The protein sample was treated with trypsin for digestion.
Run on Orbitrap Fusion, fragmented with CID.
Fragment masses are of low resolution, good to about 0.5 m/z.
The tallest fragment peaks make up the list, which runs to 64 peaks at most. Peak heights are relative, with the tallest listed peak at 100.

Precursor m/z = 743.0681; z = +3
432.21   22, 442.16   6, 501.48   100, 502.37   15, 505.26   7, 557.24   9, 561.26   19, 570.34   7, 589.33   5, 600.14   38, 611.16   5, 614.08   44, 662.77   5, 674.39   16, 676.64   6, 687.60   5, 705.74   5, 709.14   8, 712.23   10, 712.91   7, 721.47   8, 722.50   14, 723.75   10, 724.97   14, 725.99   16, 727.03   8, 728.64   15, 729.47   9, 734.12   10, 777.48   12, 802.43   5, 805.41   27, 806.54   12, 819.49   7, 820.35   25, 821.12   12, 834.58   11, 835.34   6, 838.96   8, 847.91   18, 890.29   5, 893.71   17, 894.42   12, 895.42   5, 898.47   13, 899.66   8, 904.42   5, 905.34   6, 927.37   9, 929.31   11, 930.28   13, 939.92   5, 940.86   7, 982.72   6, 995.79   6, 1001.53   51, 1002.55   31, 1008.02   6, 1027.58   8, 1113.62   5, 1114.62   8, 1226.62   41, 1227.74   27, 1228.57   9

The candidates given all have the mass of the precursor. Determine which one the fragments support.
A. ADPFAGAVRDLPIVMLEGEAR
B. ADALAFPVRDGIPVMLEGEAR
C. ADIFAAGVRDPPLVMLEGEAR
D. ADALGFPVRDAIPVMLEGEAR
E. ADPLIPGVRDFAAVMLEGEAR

(B)

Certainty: confident
Explained peaks: 501.48 -> y9++; 1001.53 -> y9; 614.08 -> b12++; 1226.62 -> b12; 1002.55 -> y9 13C; 805.41 -> y7; 1227.74 -> b12 13C; 820.35 -> y15++; 432.21 -> y4; 561.26 -> y5; 893.71 -> y16++; 674.39 -> y6; 898.47 -> b17++; 806.54 -> y7 13C; 777.48 -> b15++; 929.31 -> y17++; 712.23 -> b14++; 927.37 -> b18++; 557.24 -> b11++; 1114.62 -> y10; 712.91 -> y13-H2O++; 442.16 -> b5; 1113.62 -> b11; 904.42 -> y8; 589.33 -> b6